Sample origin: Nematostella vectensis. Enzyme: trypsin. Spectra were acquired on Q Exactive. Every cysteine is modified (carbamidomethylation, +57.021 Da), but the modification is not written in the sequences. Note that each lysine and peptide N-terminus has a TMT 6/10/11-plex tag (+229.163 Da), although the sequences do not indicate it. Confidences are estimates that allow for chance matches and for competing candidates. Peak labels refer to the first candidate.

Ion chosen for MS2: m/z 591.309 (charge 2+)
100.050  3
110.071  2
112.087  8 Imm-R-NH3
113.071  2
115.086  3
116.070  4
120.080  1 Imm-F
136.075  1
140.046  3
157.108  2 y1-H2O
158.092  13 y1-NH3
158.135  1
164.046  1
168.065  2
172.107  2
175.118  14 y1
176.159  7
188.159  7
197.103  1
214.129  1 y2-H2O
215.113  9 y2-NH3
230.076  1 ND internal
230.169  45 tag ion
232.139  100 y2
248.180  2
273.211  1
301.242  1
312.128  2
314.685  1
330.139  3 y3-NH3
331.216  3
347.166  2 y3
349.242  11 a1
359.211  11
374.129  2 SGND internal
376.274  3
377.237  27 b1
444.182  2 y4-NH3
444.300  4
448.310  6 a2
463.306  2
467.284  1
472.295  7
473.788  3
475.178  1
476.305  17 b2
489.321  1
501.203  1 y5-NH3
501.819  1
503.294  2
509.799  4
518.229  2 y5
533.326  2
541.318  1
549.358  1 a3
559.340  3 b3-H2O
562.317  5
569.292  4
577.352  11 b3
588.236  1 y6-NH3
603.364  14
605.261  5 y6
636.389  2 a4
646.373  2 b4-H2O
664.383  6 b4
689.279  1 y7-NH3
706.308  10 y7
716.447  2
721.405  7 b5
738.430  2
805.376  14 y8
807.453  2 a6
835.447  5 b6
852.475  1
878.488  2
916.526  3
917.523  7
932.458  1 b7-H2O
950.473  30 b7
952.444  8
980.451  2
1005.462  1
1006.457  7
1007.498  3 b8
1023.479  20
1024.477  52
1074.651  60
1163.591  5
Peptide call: FVTSGNDGR, 0.99
Calculated monoisotopic mass: 1180.6039 Da | Matched intensity: 56% | Source protein: Actin-related protein 2/3 complex subunit (NEMVEDRAFT_v1g236117, A7SZA7) | Observed mass: 1180.603 Da | Stretches of unproven order: none